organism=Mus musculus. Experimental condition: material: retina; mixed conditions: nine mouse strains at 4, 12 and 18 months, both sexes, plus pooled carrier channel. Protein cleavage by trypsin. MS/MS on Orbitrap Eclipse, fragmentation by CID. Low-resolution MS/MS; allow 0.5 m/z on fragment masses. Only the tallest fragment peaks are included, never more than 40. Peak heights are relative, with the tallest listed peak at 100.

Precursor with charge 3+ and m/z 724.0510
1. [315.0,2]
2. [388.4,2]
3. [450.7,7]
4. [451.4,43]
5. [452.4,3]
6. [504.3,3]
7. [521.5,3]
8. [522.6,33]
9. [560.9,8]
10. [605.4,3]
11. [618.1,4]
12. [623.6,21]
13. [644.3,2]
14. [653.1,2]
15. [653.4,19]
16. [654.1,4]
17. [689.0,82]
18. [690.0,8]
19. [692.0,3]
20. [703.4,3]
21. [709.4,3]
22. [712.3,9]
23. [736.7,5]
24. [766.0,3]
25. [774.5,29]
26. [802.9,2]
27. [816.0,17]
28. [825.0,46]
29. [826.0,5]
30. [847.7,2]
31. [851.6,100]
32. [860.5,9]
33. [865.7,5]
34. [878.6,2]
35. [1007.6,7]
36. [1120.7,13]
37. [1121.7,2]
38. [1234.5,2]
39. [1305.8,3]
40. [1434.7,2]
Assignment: [+304.2071]-AEDEEEINAELTAK[+304.2071]
How sure: secure, 99%
Mods: a TMTpro tag on the N-terminus and a TMTpro tag on K14; Calculated mass: 2169.1298 Da; Precursor error: +0.6 ppm; Bond coverage: 9 of 13; Measured neutral mass: 2169.131 Da
Ion assignments: {"851.6": "b13-H2O^2", "825.0": "b12^2", "451.4": "y1", "522.6": "y2", "774.5": "b11^2", "623.6": "y3", "653.4": "b9^2", "816.0": "b12-H2O^2", "1120.7": "b7", "860.5": "b13^2 or b5-H2O", "560.9": "b7^2", "1007.6": "b6", "736.7": "y4", "865.7": "y5", "618.1": "b8^2", "1305.8": "b9", "452.4": "y1 iso1", "878.6": "b5", "1434.7": "b10", "1121.7": "b7 iso1"}